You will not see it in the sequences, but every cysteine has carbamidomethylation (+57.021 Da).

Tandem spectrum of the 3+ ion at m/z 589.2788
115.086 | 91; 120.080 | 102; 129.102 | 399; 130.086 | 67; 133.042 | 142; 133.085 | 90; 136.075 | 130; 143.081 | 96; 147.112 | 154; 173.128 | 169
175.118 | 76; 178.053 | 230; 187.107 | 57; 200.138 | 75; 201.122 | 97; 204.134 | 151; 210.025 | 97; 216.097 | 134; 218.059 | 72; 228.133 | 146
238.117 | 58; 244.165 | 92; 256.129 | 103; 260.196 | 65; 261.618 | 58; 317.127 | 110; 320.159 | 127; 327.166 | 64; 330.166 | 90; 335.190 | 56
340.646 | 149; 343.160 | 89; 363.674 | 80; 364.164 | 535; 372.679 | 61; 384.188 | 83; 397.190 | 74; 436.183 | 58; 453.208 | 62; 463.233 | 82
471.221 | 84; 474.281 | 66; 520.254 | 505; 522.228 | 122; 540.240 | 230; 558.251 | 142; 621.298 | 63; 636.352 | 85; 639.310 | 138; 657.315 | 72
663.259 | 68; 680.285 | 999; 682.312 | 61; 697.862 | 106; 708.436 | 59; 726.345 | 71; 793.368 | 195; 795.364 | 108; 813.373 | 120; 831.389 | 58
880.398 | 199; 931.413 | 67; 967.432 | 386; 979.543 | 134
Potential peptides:
#1 AAPGTAGSSVSSICGVCGK | 99%
Bonds covered: 10 of 18 | Organism: Mus musculus | Residues the ladder does not order: P3-V10
Annotated peaks: 115.086 -> a2, 129.102 -> y1-18, 130.086 -> y1-17, 133.042 -> immonium C(cam), 143.081 -> b2, 147.112 -> y1, 173.128 -> int. SI-28, 187.107 -> y2-17, 201.122 -> int. SI, 204.134 -> y2, 216.097 -> int. AGS, 218.059 -> int. CG, 238.117 -> int. PGT-18, 256.129 -> int. PGT, 317.127 -> int. CGV, 327.166 -> int. APGT, 340.646 -> y6^2, 364.164 -> y3, 384.188 -> int. PGTAG, 397.190 -> y7^2, 463.233 -> y4, 471.221 -> int. PGTAGS, 520.254 -> y5, 663.259 -> y6-17, 680.285 -> y6, 682.312 -> b9-18, 793.368 -> y7, 880.398 -> y8, 967.432 -> y9

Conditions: Taxonomy: Mus musculus. Sample details: material: keratinocytes; genotype: Cre-inducible TurboID-MAP3K1 transgenic. The peptides result from digestion with trypsin. Fragmentation was carried out by HCD, with Orbitrap Eclipse as the instrument.